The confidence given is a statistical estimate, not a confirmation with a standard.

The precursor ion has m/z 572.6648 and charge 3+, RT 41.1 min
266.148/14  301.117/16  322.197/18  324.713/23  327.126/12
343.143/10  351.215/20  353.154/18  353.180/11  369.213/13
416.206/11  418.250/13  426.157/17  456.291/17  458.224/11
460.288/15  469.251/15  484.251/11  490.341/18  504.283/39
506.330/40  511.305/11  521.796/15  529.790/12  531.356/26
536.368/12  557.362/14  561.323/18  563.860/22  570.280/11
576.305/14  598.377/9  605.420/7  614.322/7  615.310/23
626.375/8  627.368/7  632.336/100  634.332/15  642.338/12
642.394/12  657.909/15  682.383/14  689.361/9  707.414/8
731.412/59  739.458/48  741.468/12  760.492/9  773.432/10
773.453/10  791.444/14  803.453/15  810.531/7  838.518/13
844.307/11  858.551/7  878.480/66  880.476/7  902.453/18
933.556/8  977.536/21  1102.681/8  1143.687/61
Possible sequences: {"GFKPPVLVFVQSIER": "fairly high, 90%"}
Precursor mass error: -2.6 ppm; Intensity explained: 34%; Protein: Probable ATP-dependent RNA helicase DDX52 (Ddx52, Q8K301)
Assignments:
* 504.283 = y4
* 632.336 = y5
* 731.412 = y6
* 878.480 = y7
* 977.536 = y8
* 626.375 = b6
* 739.458 = b7
* 838.518 = b8
* 614.322 = y5-H2O
* 615.310 = y5-NH3
* 598.377 = a6
* 810.531 = a8

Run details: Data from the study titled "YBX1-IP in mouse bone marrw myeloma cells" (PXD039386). This sample is of Mus musculus origin. Recorded for this sample: material: bone marrow myeloma cells; treatment: immunoprecipitation with anti-YBX1 antibody; extract: YBX1 immunoprecipitate, in-gel trypsin digest. Digestion protease: trypsin. Mass spectrometer: Q Exactive HF. Fragmentation method: CID.